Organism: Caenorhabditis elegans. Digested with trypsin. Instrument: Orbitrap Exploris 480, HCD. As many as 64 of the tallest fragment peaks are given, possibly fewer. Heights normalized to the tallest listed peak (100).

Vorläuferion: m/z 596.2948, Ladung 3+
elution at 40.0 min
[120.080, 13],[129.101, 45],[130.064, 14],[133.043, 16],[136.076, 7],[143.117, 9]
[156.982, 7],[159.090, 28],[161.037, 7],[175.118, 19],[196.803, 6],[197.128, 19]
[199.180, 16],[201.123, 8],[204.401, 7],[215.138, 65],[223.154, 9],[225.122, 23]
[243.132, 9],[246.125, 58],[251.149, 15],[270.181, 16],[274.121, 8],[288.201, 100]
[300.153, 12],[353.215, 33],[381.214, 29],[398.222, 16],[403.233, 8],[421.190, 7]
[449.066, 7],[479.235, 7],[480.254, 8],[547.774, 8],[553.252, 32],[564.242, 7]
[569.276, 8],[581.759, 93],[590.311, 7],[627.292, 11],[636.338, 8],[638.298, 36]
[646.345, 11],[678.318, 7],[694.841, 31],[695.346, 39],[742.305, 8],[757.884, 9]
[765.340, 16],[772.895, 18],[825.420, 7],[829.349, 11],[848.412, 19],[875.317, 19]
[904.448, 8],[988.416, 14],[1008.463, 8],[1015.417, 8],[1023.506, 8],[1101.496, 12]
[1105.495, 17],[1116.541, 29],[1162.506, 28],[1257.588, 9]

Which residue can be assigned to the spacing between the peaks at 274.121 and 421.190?
gap=147.069; residue=phenylalanine (F); residue mass=147.068

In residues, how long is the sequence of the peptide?
Its length is 15 residues.

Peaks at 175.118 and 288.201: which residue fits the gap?
The peaks are 113.083 apart, matching leucine or isoleucine (L/I) with residue mass 113.084.

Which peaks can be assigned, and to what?
120.08 is imm. F; 133.04 is a1; 136.08 is imm. Y; 175.12 is y1; 246.13 is a2; 274.12 is b2; 288.20 is y2; 421.19 is b3; 627.29 is y11^2+; 636.34 is y5; 904.45 is y8; 1116.54 is y10

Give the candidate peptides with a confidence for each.
C(cam)LFIHPDNGPNAYIR
Conf.: very high
Other candidates: nothing close

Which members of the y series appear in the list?
y1, y2, y5, y8, y10 and y11.

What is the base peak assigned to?
The signal at m/z 288.201 is annotated y2: the last 2 residues (IR), charge 1+.

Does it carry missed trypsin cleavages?
There are none.

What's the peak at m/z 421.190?
The peak at m/z 421.190 comes from b3, that is, the first 3 residues (CLF), charge 1+.